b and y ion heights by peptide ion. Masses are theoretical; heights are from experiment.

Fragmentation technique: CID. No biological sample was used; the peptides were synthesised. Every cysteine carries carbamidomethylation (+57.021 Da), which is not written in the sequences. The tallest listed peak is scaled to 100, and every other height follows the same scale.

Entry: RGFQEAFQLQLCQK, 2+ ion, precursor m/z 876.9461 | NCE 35
275.171 4.7 y2
361.198 2.5 b3
435.202 43.7 y3
459.247 0.8 y7++
482.735 4.5 b8++
489.257 9.6 b4
539.277 11.1 b9++
548.286 39.5 y4
568.300 1.3 y9++
603.307 10.6 b10++
618.299 36.4 b5
632.821 0.4 y10++
659.849 36.5 b11++
676.345 22.2 y5
689.337 36.3 b6
739.864 3.5 b12++
770.385 0.8 y12++
789.429 34.5 y6
803.893 3.2 b13++
836.405 53.6 b7
917.487 15.7 y7
964.464 79.5 b8
1064.556 16.9 y8
1077.548 75.6 b9
1135.593 20.5 y9
1205.606 100.0 b10
1264.635 3.5 y10
1318.690 90.9 b11
1392.694 1.7 y11
1478.721 32.0 b12
1539.762 1.6 y12
1596.784 2.5 y13
1606.779 14.4 b13

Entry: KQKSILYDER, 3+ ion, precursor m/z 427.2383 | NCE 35
129.084 4.4 b2++
152.584 0.1 y2++
175.119 9.0 y1
193.132 0.1 b3++
210.098 0.5 y3++
257.161 2.3 b2
291.630 12.4 y4++
293.190 4.0 b5++
304.162 100.0 y2
348.172 14.5 y5++
349.732 16.0 b6++
385.256 5.9 b3
404.714 1.1 y6++
419.188 22.3 y3
431.263 1.9 b7++
448.230 1.1 y7++
472.288 1.7 b4
488.777 80.9 b8++
512.277 5.8 y8++
553.298 5.1 b9++
576.306 10.1 y9++
582.252 79.8 y4
585.372 9.1 b5
695.336 18.4 y5
698.456 4.6 b6
808.420 0.9 y6
861.519 0.2 b7
895.452 1.9 y7
976.546 0.1 b8
1023.547 0.1 y8
1105.589 0.1 b9

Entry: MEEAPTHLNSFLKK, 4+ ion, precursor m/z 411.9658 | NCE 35
130.102 3.3 y3+++
138.108 0.4 y2++
147.113 4.3 y1
179.125 0.1 y4+++
208.136 0.4 y5+++
246.150 1.0 y6+++
261.090 38.3 b2
268.184 3.7 y4++
275.208 2.8 y2
311.700 13.5 y5++
329.531 6.9 y8+++
363.213 4.1 y9+++
368.721 5.0 y6++
388.292 23.0 y3
390.133 23.0 b3
395.564 72.9 y10+++
398.668 9.5 b7++
419.243 17.1 y11+++
425.263 11.4 y7++
455.210 1.5 b8++
461.170 3.6 b4
462.258 9.9 y12+++
493.793 52.1 y8++
505.272 22.5 y13+++
512.232 4.0 b9++
535.360 7.6 y4
544.317 19.3 y9++
555.748 12.1 b10++
558.223 3.7 b5
592.843 100.0 y10++
622.392 5.4 y5
628.362 28.1 y11++
629.282 8.3 b11++
659.271 2.5 b6
685.824 0.7 b12++
692.883 2.8 y12++
736.435 1.8 y6
796.329 0.1 b7
849.519 0.8 y7
986.578 0.3 y8
1023.456 0.1 b9
1110.488 0.1 b10